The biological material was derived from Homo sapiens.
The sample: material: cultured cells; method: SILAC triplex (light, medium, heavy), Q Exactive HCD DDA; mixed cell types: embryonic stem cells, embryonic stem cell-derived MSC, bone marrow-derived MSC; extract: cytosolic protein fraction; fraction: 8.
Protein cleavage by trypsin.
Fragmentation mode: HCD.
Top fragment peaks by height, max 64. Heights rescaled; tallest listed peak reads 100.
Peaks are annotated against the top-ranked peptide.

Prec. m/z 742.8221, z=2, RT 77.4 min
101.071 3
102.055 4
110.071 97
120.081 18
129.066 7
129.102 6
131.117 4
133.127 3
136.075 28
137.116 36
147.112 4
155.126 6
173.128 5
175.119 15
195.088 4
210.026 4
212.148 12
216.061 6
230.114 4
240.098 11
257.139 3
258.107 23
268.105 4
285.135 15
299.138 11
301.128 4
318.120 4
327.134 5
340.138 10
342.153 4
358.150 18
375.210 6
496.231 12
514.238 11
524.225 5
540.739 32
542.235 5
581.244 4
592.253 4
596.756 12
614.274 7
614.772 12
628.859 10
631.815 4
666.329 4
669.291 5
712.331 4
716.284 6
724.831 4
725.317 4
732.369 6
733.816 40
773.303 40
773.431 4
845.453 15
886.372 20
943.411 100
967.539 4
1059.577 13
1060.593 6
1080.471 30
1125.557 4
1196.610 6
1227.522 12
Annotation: 943.41 [y8], 110.07 [H immonium], 733.82 [precursor-H2O++], 773.30 [y6], 540.74 [y9++], 1080.47 [y9], 136.08 [Y immonium], 258.11 [b2], 120.08 [F immonium], 285.14 [int FH], 175.12 [y1], 240.10 [b2-H2O], 514.24 [a4], 614.27 [y10++], 716.28 [y5], 524.23 [b4-H2O], 669.29 [y11-H2O++], 542.24 [b4], 102.06 [a1], 195.09 [int HG], 581.24 [b5-H2O], 342.15 [int FHG], 230.11 [a2], 318.12 [y2-NH3], 101.07 [Q immonium], 257.14 [int FH-CO]
Shortlist:
  EQFHGLGSMYC(cam)R [99%]
Mods: carbamidomethylation on C11
Calculated monoisotopic mass: 1483.6337 Da
Mass error: -2.7 ppm
Cleavages seen: 6 of 11
Source protein: Ras-related protein Rab-20 (RAB20, Q9NX57)
Organism: Homo sapiens
Measured neutral mass: 1483.630 Da
Order taken from the database: E1-Q2, G5-L6, S8-C11